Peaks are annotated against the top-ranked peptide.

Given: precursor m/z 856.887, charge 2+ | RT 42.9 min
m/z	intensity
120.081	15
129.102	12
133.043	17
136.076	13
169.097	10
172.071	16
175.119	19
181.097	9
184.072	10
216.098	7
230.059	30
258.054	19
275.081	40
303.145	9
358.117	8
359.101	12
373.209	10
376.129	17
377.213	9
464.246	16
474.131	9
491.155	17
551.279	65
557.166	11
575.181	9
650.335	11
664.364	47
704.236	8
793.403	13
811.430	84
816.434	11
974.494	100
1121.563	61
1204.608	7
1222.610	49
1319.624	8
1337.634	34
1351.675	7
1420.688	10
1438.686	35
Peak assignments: {"175.119": "y1", "377.213": "y3", "464.246": "y4", "551.279": "y5", "664.364": "y6", "811.430": "y7", "974.494": "y8", "1121.563": "y9", "1222.610": "y10", "1337.634": "y11", "1438.686": "y12", "275.081": "b2", "376.129": "b3", "491.155": "b4", "1204.608": "y10-H2O", "1319.624": "y11-H2O", "258.054": "b2-NH3", "358.117": "b3-H2O", "359.101": "b3-NH3", "474.131": "b4-NH3", "575.181": "b5-NH3", "133.043": "a1", "216.098": "int NT", "120.081": "imm. F", "136.076": "imm. Y"}
Putative IDs:
1. C(cam)NTDTFYFISSTTR - very high
Modified residues: carbamidomethylation on C1 | Formula: C74H109N19O26S | Theoretical neutral mass: 1711.7512 Da | Share of listed intensity explained: 80% | Bond coverage: 11 of 13 | Species: Homo sapiens

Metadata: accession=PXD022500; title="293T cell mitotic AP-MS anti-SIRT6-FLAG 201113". The sample analysed here came from Homo sapiens. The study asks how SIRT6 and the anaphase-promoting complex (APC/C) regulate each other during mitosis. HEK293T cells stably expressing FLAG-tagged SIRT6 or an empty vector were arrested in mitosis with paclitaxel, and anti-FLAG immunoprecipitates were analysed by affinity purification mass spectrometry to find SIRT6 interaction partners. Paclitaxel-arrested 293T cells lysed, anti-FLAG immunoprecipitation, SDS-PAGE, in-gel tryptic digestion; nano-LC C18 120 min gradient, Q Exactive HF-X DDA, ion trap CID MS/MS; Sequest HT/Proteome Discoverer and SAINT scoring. The sample: strain: HEK293T; material: cells; treatment: paclitaxel (mitotic arrest); time: mitosis; medium: DMEM with 10% fetal bovine serum; extract: anti-FLAG immunoprecipitation, in-gel digest. The protein sample was treated with trypsin for digestion. Peptides were fragmented with HCD.